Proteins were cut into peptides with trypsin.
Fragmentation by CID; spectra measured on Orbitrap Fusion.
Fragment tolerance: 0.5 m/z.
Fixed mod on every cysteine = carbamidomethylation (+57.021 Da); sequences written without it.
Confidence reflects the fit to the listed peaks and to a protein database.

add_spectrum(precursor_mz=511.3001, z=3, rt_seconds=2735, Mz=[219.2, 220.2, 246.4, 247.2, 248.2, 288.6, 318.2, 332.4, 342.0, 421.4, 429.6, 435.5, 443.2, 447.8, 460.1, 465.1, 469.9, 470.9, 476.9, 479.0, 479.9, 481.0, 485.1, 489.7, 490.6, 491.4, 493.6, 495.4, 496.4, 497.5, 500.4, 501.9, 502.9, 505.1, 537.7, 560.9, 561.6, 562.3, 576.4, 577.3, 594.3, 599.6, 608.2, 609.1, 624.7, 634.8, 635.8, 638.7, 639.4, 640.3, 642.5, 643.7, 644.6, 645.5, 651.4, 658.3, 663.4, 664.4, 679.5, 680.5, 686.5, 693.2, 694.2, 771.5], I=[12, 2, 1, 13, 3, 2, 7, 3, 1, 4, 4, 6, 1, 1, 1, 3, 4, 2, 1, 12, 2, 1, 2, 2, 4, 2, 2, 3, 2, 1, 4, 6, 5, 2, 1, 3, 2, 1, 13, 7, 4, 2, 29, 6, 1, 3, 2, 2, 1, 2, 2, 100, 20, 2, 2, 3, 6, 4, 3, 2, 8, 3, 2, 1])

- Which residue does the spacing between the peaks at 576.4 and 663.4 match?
  The spacing comes out at 87.0. That corresponds to serine (S), residue mass 87.0.

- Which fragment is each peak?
  643.7  y12²⁺
608.2  y11²⁺
247.2  b2
576.4  y5
219.2  a2
479.0  b9²⁺
318.2  b3
663.4  y6
435.5  b8²⁺

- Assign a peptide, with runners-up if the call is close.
  FVAPVKQVSPFNAK
Confidence: confident

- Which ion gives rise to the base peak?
  Peak at m/z 643.7, assigned y12²⁺: the last 12 residues (APVKQVSPFNAK), charge 2+.

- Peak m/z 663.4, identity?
  The signal at m/z 663.4 corresponds to y6, namely the last 6 residues (SPFNAK), charge 1+.